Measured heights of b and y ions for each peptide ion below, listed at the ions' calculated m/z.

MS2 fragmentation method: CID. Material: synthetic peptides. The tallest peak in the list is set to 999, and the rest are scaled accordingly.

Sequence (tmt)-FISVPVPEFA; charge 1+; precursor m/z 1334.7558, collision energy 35
463.219 <80> y4;
490.323 <120> b2;
577.355 <410> b3;
659.340 <110> y6;
676.423 <709> b4;
758.408 <20> y7;
773.476 <60> b5;
845.440 <10> y8;
872.544 <699> b6;
958.524 <90> y9;
969.597 <20> b7;
1098.640 <210> b8;
1245.708 <999> b9

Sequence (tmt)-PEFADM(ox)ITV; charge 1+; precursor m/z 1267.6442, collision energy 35
456.266 <100> b2;
603.334 <120> b3;
674.371 <150> b4;
789.398 <999> b5;
936.433 <290> b6;
1049.517 <559> b7;
1150.565 <280> b8

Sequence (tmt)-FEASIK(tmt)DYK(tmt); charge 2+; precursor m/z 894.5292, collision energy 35
376.276 <110> y1;
377.239 <100> b1;
506.281 <230> b2;
539.339 <989> y2;
562.858 <20> y5^2;
567.850 <20> b6^2;
577.318 <100> b3;
606.374 <40> y6^2;
625.363 <490> b7^2;
641.892 <170> y7^2;
654.366 <110> y3;
664.350 <140> b4;
706.414 <100> y8^2;
706.895 <30> b8^2;
777.434 <70> b5;
1011.624 <180> y4;
1124.708 <90> y5;
1134.692 <120> b6;
1211.740 <150> y6;
1249.719 <999> b7;
1282.777 <180> y7;
1411.820 <80> y8;
1412.783 <100> b8

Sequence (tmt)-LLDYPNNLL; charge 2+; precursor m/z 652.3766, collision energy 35
456.338 <222> b2;
570.325 <777> y5;
571.365 <333> b3;
733.388 <222> y6;
734.429 <999> b4;
1059.567 <444> b7

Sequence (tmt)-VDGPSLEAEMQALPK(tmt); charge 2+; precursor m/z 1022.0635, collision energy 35
329.239 <40> b1;
376.276 <100> y1;
444.266 <490> b2;
473.328 <999> y2;
501.287 <50> b3;
586.413 <110> y3;
598.340 <10> b4;
657.450 <110> y4;
679.881 <20> y10^2;
685.372 <50> b5;
771.924 <10> y12^2;
785.508 <50> y5;
798.456 <100> b6;
857.948 <10> y14^2;
916.549 <130> y6;
927.498 <200> b7;
998.536 <100> b8;
1045.591 <40> y7;
1116.628 <130> y8;
1127.578 <250> b9;
1245.671 <80> y9;
1258.619 <100> b10;
1358.755 <50> y10;
1386.677 <150> b11;
1445.787 <10> y11;
1457.714 <340> b12;
1542.840 <100> y12;
1570.798 <809> b13;
1599.861 <450> y13;
1667.851 <10> b14;
1714.888 <70> y14

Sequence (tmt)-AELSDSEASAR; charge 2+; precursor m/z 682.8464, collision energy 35
246.156 <10> y2;
301.207 <100> b1;
333.188 <20> y3;
404.225 <360> y4;
430.250 <260> b2;
533.268 <30> y5;
543.334 <140> b3;
620.300 <999> y6;
630.366 <100> b4;
735.327 <50> y7;
745.393 <969> b5;
822.359 <140> y8;
832.425 <60> b6;
935.443 <190> y9;
961.468 <320> b7;
1032.505 <110> b8;
1064.485 <110> y10;
1119.537 <70> b9;
1190.574 <70> b10

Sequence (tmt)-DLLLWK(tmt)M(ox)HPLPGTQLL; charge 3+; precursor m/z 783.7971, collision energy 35
345.197 <20> b1;
571.365 <30> b3;
614.397 <50> b6^2;
628.366 <460> y6;
684.449 <30> b4;
687.915 <140> b7^2;
740.431 <799> y11^2;
741.451 <70> y7;
756.444 <539> b8^2;
804.970 <60> b9^2;
833.471 <10> y12^2;
838.503 <80> y8;
861.513 <999> b10^2;
870.529 <20> b5;
938.550 <30> b12^2;
975.562 <20> y9;
989.073 <30> b13^2;
1003.097 <10> y15^2;
1053.103 <70> b14^2;
1109.645 <20> b15^2